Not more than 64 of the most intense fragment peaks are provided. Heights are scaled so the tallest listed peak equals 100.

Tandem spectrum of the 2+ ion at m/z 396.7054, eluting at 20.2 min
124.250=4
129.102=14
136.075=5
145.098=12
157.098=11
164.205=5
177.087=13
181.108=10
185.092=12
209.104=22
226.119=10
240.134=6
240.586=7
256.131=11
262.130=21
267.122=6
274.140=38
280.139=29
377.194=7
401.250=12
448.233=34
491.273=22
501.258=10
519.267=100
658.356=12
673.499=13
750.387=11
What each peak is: 519.27 = b6 | 274.14 = y3 | 448.23 = b5 | 280.14 = b3 | 209.10 = b2 | 491.27 = a6 | 262.13 = b3-H2O | 177.09 = y2 | 185.09 = internal PS | 256.13 = y3-H2O | 157.10 = internal PS-CO | 181.11 = a2 | 501.26 = b6-H2O | 377.19 = b4 | 240.13 = internal AAP
Peptide candidates: {"HAAPAAPSA": "99%"}
Mods: none | Precursor mass error: +4.6 ppm | Bond coverage: 6 of 8 | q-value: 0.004 | Source protein: SH2 domain-containing protein 3C (SH2D3C, Q8N5H7) | Residues: 426-434 | Protein's organism: Homo sapiens | Observed mass: 791.396 Da | Order taken from the database: H1-A2, S8-A9

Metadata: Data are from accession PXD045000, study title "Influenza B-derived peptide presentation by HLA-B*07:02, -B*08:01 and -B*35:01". The sample originates from Homo sapiens. Conditions of this sample: strain: C1R.B*35:01; material: B-lymphoblastoid cells; genotype: transfected with HLA-B*35:01; treatment: uninfected; extract: HLA class I peptides immunopurified with W6/32 antibody; fraction: pool 5. The peptides went into the measurement without being digested by a protease. Instrument for these spectra: Q Exactive.